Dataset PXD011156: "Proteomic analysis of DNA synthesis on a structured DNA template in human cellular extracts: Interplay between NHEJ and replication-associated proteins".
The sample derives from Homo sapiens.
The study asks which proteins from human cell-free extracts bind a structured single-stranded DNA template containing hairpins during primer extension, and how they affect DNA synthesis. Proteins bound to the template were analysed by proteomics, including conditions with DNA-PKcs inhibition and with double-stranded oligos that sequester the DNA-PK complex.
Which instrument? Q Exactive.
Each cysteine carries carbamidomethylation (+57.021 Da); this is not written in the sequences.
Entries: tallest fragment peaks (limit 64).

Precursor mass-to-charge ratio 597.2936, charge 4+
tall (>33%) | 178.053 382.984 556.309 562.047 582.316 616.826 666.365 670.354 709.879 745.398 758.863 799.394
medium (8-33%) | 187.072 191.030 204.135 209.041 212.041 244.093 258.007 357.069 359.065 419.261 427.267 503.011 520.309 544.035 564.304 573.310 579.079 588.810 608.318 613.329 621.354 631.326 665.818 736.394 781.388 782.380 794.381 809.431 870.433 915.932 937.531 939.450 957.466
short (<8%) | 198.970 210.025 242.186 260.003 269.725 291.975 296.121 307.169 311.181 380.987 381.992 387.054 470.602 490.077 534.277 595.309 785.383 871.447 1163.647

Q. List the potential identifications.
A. KLGAGEGGEASVS[Phospho]PEKTSTTSKGK
Confidence in the match: 99%

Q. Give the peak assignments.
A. 204.14 (y2+) | 419.26 (y4+) | 520.31 (y5+) | 621.35 (y6+) | 311.18 (y6++) | 809.43 (y8+) | 937.53 (y9+) | 582.32 (y11++) | 665.82 (y12++) | 758.86 (y14++) | 794.38 (y15++) | 915.93 (y18++) | 242.19 (b2+) | 427.27 (b5+) | 556.31 (b6+) | 613.33 (b7+) | 307.17 (b7++) | 670.35 (b8+) | 799.39 (b9+) | 870.43 (b10+) | 957.47 (b11+) | 573.31 (y11-H2O++) | 616.83 (y12-H3PO4++) | 666.37 (y13-H3PO4++) | 709.88 (y14-H3PO4++) | 745.40 (y15-H3PO4++) | 785.38 (y15-H2O++) | 781.39 (b9-H2O+) | 939.45 (b11-H2O+) | 187.07 (int. GE) | 244.09 (int. GEG) | 871.45 (b10+ iso1)

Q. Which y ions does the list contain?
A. y2, y4, y5, y6, y8, y9, y11, y12, y14, y15 and y18.

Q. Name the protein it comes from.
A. Treacle protein (TCOF1, Q13428), residues 1366 to 1389.

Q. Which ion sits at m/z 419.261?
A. At m/z 419.261 the ion is y4+, which denotes the last 4 residues (SKGK), charge 1+.